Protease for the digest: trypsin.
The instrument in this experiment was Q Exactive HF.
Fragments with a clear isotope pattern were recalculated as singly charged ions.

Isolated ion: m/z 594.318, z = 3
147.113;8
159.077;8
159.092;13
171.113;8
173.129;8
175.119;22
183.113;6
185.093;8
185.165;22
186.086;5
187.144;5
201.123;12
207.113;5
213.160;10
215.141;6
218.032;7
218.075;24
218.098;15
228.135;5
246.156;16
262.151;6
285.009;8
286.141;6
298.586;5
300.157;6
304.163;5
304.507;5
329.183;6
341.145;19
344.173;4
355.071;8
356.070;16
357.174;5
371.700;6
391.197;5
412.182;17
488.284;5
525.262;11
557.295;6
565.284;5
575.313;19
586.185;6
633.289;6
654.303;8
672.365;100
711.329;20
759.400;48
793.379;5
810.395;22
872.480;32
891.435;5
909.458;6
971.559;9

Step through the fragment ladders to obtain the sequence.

The precursor ion (m/z 594.318, charge 3+) has a neutral mass of 1779.932 Da.

y ladder (C-terminus first), start = water + proton (19.018):
y1 175.119: +156.101 = R
y2 246.156: +71.037 = A
y4 488.284: +242.128 = a mass that would fit E + L/I, or K + N
y5 575.313: +87.029 = S
y6 672.365: +97.052 = P
y7 759.400: +87.035 = S
y8 872.480: +113.080 = L/I
y9 971.559: +99.079 = V
Mass difference, last y ion to MH+: 809.38 = a gap that this step does not resolve

Beginning at a proton (1.007), read the b ions from the N-terminus:
b ion 341.145: +340.138 = a gap that this step does not resolve
b ion 412.182: +71.037 = A
b ion 525.262: +113.080 = L/I
b ion 654.303: +129.041 = E
b ion 711.329: +57.026 = G
b ion 810.395: +99.066 = V
b ion 909.458: +99.063 = V

These steps get as far as <gap 340.138>ALEGVVLSPS<gap 242.128>AR, leaving the gaps open. L = Leu or Ile.

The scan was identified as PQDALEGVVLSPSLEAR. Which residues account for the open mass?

The gap of 340.138 is PQD, calculated 340.138.
The gap of 242.128 is LE, calculated 242.127.
Calculated mass 1779.937 Da; observed 1779.932 Da.

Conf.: high, 99%
Fragment assignments:
| m/z | ion |
|---|---|
| 175.12 | y1 |
| 246.16 | y2 |
| 488.28 | y4 |
| 575.31 | y5 |
| 672.37 | y6 |
| 759.40 | y7 |
| 872.48 | y8 |
| 971.56 | y9 |
| 341.15 | b3 |
| 412.18 | b4 |
| 525.26 | b5 |
| 654.30 | b6 |
| 711.33 | b7 |
| 810.40 | b8 |
| 909.46 | b9 |
| 557.30 | y5-H2O |
| 793.38 | b8-NH3 |
| 173.13 | int LS-CO |
| 183.11 | int LS-H2O |
| 185.09 | int SP |
| 185.17 | int VL-CO |
| 201.12 | int LS |
| 213.16 | int VL |
| 286.14 | int EGV |
| 300.16 | int DAL |